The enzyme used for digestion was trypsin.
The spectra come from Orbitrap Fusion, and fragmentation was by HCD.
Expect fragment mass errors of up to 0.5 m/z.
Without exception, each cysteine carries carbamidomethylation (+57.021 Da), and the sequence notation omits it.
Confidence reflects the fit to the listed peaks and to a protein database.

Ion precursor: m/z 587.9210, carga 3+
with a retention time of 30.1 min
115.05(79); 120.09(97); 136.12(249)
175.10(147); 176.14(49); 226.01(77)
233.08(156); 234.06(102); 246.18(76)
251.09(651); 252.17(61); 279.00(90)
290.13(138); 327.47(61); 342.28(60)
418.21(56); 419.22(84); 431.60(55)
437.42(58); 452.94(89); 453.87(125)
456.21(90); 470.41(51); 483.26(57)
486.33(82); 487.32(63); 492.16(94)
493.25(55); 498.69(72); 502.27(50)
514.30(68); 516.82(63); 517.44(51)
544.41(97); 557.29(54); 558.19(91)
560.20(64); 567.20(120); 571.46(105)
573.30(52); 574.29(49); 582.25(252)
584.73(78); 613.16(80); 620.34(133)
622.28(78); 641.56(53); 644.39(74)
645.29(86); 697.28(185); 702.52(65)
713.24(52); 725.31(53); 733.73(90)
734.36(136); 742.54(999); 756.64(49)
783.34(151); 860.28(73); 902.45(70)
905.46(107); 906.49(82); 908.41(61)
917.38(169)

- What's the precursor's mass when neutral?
  By the relation M = (m/z − 1.00728) × 3, M is 1760.741 Da.

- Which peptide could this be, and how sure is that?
  DYGRQPQGYDYEDR 99%

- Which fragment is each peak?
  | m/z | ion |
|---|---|
| 175.10 | y1 |
| 290.13 | y2 |
| 419.22 | y3 |
| 582.25 | y4 |
| 697.28 | y5 |
| 860.28 | y6 |
| 917.38 | y7 |
| 742.54 | y12(2+) |
| 279.00 | b2 |
| 492.16 | b4 |
| 620.34 | b5 |
| 902.45 | b8 |
| 251.09 | a2 |
| 136.12 | Y immonium |

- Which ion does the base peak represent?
  m/z 742.54, ion y12(2+), the last 12 residues (GRQPQGYDYEDR), charge 2+.

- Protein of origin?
  DUF2171 domain-containing protein (N4G62_07690, A0ABU5LPN5, Sphingomonas sanguinis), residues 180 to 193 (not unique: other genes encoding it, 4).

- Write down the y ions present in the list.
  y1, y2, y3, y4, y5, y6, y7 and y12.